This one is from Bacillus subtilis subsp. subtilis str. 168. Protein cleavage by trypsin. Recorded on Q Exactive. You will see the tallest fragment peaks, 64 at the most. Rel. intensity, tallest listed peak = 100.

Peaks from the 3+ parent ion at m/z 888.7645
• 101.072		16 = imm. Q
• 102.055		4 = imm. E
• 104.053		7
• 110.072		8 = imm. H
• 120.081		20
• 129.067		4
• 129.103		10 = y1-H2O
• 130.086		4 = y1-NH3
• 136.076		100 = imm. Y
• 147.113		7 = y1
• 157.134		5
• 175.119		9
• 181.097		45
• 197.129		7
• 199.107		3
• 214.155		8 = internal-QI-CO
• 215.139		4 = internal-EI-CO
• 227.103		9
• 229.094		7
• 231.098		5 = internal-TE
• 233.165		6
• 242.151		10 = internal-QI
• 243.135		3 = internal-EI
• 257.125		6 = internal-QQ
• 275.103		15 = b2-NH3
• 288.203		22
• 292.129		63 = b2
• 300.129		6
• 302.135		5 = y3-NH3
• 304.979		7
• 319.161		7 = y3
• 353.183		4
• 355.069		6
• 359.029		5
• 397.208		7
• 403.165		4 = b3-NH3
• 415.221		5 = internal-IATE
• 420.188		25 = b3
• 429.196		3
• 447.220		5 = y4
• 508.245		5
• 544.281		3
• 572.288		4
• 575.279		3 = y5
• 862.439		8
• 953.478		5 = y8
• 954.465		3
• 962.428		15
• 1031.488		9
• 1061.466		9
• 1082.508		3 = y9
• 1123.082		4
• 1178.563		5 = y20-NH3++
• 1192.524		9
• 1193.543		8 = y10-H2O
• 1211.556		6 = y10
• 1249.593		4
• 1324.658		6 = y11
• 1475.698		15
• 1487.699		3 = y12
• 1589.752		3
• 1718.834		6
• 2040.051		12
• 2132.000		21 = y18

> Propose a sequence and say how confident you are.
{"YQQIATEIETYIEEHQLQQGDK": "firm, 99%"}

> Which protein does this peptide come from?
Uncharacterized HTH-type transcriptional regulator YydK (yydK, Q45591), residues 4 to 25.

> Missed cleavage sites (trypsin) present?
Missed sites: 0.

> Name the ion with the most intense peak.
At m/z 136.076: imm. Y, corresponding to the immonium ion of tyrosine.